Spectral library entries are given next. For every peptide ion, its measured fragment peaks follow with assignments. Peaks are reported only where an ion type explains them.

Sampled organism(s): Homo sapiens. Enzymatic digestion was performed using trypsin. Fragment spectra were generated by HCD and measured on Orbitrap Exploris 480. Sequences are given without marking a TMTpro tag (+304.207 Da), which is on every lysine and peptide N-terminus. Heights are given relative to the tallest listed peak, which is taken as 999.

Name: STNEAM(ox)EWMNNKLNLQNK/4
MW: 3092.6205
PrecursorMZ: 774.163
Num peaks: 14
159.0918 999 imm W
305.2147 750 intact tag
392.2466 186 b1
451.3200 850 y1
565.3624 457 y2
607.3378 365 b3
676.3954 141 y3-NH3
693.4247 209 y3
736.3799 583 b4
807.4174 560 b5
920.5490 128 y5
954.4542 129 b6
1019.4928 147 b7-CH4SO
1083.4951 342 b7
Match confidence: 0.99

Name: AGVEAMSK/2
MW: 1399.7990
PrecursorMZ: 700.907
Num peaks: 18
305.2145 999 intact tag
348.2569 257 a1
376.2516 731 b1
433.2727 719 b2
451.3198 778 y1
504.3462 405 a3
532.3412 618 b3
538.3514 573 y2
633.3879 118 a4
661.3831 830 b4
669.3901 333 y3
732.4203 796 b5
740.4293 395 y4
835.4696 136 a6
863.4606 363 b6
869.4717 180 y5
950.4949 125 b7
1025.5630 240 y7
Match confidence: 0.99